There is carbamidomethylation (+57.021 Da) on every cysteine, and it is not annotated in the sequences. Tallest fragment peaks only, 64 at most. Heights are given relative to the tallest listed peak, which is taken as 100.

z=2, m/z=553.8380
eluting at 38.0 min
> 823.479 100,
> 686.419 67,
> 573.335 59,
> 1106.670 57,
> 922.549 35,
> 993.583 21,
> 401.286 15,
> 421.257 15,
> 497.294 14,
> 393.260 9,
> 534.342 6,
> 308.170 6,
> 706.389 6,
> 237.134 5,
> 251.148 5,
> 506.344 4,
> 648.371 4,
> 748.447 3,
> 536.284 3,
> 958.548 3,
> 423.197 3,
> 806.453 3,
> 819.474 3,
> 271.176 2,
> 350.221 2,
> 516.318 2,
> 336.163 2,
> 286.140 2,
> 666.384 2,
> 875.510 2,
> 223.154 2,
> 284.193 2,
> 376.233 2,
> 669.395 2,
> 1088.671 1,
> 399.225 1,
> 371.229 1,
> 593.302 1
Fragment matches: 401.286 [y3+ +LLR] | 516.318 [y4+ +D] | 573.335 [y5+ +G] | 686.419 [y6+ +L] | 823.479 [y7+ +H] | 922.549 [y8+ +V] | 993.583 [y9+ +A] | 497.294 [y9++] | 284.193 [b3+ +IAV] | 421.257 [b4+ +H] | 534.342 [b5+ +L] | 706.389 [b7+ +GD] | 819.474 [b8+ +L] | 271.176 [y2-NH3+] | 669.395 [y6-NH3+] | 806.453 [y7-NH3+] | 393.260 [a4+] | 506.344 [a5+] | 1106.670 [prec+] | 223.154 [internal HL-CO] | 237.134 [internal VH] | 251.148 [internal HL] | 286.140 [internal LGD] | 308.170 [internal AVH] | 350.221 [internal VHL] | 399.225 [internal LGDL] | 423.197 [internal HLGD]
Plausible peptides:
  IAVHLGDLLR (0.99)
Chemical formula: C50H87N15O13
Calculated mass: 1105.6608 Da
Matched intensity: 95%
Cleavages seen: 8 of 9
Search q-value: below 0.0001
Taxon: Caulobacter vibrioides

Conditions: The sample was obtained from Caulobacter vibrioides NA1000. Sample details: strain: NA1000; material: whole cells. The protein sample was treated with trypsin for digestion. Instrument: timsTOF Pro.